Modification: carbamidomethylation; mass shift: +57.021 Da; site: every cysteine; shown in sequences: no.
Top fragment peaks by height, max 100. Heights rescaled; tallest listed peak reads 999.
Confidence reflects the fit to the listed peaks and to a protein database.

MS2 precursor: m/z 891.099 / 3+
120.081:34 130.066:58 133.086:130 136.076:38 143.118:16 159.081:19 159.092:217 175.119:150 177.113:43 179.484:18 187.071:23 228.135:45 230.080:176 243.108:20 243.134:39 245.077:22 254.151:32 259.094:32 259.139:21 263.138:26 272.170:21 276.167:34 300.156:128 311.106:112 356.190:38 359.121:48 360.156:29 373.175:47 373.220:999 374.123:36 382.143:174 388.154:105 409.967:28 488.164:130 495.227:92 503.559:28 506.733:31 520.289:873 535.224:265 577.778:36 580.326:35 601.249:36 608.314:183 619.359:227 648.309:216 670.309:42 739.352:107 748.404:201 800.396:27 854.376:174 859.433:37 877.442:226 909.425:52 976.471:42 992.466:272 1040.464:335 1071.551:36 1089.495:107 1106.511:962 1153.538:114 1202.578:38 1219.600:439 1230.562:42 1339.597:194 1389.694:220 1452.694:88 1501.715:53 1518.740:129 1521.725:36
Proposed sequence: YM(+15.99)ALLMDWIEGLINDEEVFPTR
Probability correct: 99%
Modified residues: oxidation on M2; Protein: MOB kinase activator 3C (MOB3C, Q70IA8); Position in protein: 117-138; Order taken from the database: Y1-M2
Ions assigned: 120.081 F immonium | 136.076 Y immonium | 159.092 W immonium | 175.119 y1 | 187.071 internal-EG | 228.135 internal-IN | 243.134 internal-IE | 245.077 internal-DE | 259.094 internal-EE | 259.139 y2-NH3 | 276.167 y2 | 300.156 internal-IEG | 311.106 b2 | 356.190 y3-NH3 | 359.121 internal-NDE | 360.156 internal-LMD | 373.220 y3 | 382.143 b3 | 488.164 internal-NDEE | 495.227 b4 | 520.289 y4 | 608.314 b5 | 619.359 y5 | 739.352 b6 | 748.404 y6 | 854.376 b7 | 859.433 y7-H2O | 877.442 y7 | 992.466 y8 | 1040.464 b8 | 1089.495 y9-NH3 | 1106.511 y9 | 1153.538 b9 | 1202.578 y10-NH3 | 1219.600 y10 | 1339.597 b11 | 1389.694 y12 | 1452.694 b12 | 1501.715 y13-NH3 | 1518.740 y13

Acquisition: The sample comes from Homo sapiens. Digestion was done with trypsin. Peptide fragmentation: HCD.